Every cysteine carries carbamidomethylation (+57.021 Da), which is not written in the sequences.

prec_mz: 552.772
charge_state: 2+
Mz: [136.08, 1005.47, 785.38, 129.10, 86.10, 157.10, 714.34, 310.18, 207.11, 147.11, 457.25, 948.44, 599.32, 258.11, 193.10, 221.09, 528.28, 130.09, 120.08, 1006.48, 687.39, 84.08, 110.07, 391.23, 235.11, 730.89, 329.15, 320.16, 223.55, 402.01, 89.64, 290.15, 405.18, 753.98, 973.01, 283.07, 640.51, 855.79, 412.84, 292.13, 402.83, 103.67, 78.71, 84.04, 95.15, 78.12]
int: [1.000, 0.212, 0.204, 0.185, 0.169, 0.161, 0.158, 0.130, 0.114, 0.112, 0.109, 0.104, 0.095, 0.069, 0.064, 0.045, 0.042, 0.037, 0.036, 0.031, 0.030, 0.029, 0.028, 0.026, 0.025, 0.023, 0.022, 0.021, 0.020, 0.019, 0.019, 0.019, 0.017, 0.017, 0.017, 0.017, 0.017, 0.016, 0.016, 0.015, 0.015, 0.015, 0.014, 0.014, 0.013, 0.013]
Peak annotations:
- 84.08: immonium K-NH3
- 120.08: immonium F
- 129.10: a2
- 130.09: y1-NH3
- 136.08: immonium Y
- 147.11: y1
- 157.10: b2
- 193.10: int GY-CO
- 207.11: int YA-CO
- 221.09: int GY
- 235.11: int YA
- 258.11: int ADA
- 290.15: int AAF
- 292.13: int GYA
- 310.18: y2
- 320.16: b3
- 329.15: int ADAA
- 405.18: int DAAF
- 457.25: y3
- 528.28: y4
- 599.32: y5
- 714.34: y6
- 785.38: y7
- 948.44: y8
- 1005.47: y9
Peptide matches:
- VGYADAAFYK (prob. 0.99)
Calculated mass: 1103.5288 Da
Matched intensity: 85%

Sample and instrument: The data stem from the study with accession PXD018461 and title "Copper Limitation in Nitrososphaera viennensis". The sample was taken from Nitrososphaera viennensis EN76. Sample details: strain: EN76; material: cells; treatment: copper limitation (TETA chelator); time: 13 days; extract: TRIzol protein extract. The digest was prepared with trypsin. The instrument used was Q Exactive Plus. Fragment peaks have been charge-reduced to 1+ wherever their charge could be determined.